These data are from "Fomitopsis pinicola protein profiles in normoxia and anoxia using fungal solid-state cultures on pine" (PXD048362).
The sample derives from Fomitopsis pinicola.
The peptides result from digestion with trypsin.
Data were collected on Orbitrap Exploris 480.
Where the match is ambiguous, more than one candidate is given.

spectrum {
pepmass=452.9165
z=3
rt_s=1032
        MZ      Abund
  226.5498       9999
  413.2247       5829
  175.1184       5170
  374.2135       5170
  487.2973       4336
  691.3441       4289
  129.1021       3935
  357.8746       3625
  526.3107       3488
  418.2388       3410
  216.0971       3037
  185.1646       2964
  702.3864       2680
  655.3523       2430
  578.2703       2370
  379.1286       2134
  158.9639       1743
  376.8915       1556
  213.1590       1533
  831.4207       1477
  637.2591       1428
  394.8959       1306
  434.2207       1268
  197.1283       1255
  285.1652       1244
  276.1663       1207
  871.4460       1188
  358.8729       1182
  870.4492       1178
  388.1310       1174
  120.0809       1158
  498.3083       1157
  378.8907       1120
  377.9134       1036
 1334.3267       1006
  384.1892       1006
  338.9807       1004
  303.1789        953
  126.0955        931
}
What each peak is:
175.1184	y1 +R
303.1789	y2 +Q
374.2135	y3 +A
487.2973	y4 +I
702.3864	y6 +SQ
831.4207	y7 +E
285.1652	b2 +RQ
413.2247	b3 +Q
526.3107	b4 +L
655.3523	b5 +E
870.4492	b7 +SQ
871.4460	b7 iso1
Ranked matches:
* RQQLESQIAQR | 99%
Bonds covered: 8 of 10
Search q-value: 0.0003
Neutral mass: 1355.728 Da
Order not shown by the fragments: R1-Q2, S6-Q7